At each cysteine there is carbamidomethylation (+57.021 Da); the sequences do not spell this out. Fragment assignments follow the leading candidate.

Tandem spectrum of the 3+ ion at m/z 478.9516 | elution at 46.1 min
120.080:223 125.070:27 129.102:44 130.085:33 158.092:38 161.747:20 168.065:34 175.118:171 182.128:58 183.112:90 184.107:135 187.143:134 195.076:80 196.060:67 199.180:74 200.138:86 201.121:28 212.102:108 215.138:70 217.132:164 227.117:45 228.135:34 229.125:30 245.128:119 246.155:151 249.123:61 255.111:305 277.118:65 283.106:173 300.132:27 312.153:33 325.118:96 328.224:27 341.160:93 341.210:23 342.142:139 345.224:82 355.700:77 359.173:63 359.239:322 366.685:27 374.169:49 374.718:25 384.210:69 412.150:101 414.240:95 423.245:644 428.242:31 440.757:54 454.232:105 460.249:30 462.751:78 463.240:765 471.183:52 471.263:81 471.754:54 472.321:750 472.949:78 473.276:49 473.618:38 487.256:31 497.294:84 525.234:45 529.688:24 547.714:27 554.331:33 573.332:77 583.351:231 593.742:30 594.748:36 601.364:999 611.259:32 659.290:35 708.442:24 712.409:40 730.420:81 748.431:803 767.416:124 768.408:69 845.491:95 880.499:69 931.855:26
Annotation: 423.245 -> b8-NH3++, 175.118 -> y1, 767.416 -> y7, 845.491 -> b8-NH3, 200.138 -> a2, 497.294 -> y9++, 345.224 -> y3, 472.949 -> p-H2O+++, 573.332 -> y5, 355.700 -> y6++, 384.210 -> y7++, 880.499 -> y8, 440.757 -> y8++, 473.276 -> p-NH3+++, 158.092 -> y1-NH3, 228.135 -> b2, 312.153 -> b3-NH3, 460.249 -> y4
Best hit: QVTIIIGHLDGLR
Assignment confidence: 99%
Modified residues: none | Formula: C64H111N19O18 | Matched intensity: 19% | Bonds covered: 9 of 12 | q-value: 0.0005 | Source protein: Uncharacterized ATP-dependent helicase C05C10.2 (C05C10.2, Q09449) | Protein positions: 1408-1420 | Species: Caenorhabditis elegans | Order not fixed by the main ion series: Q1-V2, T3-I4, G11-L12

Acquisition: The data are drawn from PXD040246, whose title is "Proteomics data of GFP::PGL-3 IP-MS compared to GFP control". Sample species: Caenorhabditis elegans. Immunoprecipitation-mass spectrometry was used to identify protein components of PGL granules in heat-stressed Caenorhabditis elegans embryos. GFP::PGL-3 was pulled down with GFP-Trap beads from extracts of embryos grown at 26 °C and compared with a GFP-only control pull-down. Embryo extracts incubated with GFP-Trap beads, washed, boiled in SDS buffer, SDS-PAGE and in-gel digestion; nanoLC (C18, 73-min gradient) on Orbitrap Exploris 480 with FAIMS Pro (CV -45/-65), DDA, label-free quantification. Sample conditions: material: embryos; treatment: heat stress (26 °C); extract: GFP-Trap immunoprecipitation. Peptides were generated by digestion with trypsin. Instrument and fragmentation method: Orbitrap Exploris 480, HCD.